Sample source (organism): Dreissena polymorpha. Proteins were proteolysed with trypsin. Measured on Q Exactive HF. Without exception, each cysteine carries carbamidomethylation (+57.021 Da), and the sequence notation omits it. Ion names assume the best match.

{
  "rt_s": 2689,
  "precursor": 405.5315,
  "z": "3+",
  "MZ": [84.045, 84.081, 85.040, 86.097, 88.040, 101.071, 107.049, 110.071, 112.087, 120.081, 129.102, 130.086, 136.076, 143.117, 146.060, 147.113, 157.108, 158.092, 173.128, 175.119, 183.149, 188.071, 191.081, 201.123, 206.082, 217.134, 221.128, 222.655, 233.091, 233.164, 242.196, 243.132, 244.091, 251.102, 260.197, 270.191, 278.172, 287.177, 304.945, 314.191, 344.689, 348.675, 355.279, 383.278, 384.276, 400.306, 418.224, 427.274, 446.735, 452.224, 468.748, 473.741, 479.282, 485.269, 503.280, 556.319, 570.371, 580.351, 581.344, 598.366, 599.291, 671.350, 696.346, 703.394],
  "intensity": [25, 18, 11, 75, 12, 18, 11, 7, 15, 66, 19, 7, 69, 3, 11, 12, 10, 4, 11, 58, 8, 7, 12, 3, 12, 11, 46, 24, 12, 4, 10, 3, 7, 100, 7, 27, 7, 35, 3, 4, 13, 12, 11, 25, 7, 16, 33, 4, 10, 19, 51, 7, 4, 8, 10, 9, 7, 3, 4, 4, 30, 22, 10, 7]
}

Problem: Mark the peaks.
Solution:
175.119 y1 +R
222.655 y3(2+) +IR
287.177 y4(2+) +E
344.689 y5(2+) +D
418.224 y6(2+) +F
468.748 y7(2+) +T
157.108 y1-18
158.092 y1-17
314.191 y2-17
427.274 y3-17
556.319 y4-17
278.172 y4-18(2+)
671.350 y5-17
88.040 a1
251.102 a2
242.196 int(IR-28)
243.132 int(EI)
270.191 int(IR)
84.045 imm. E-18
86.097 imm. L/I
112.087 imm. R-17
120.081 imm. F
136.076 imm. Y

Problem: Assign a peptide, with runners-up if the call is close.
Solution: DYTFDEIRR
Estimated confidence: near certain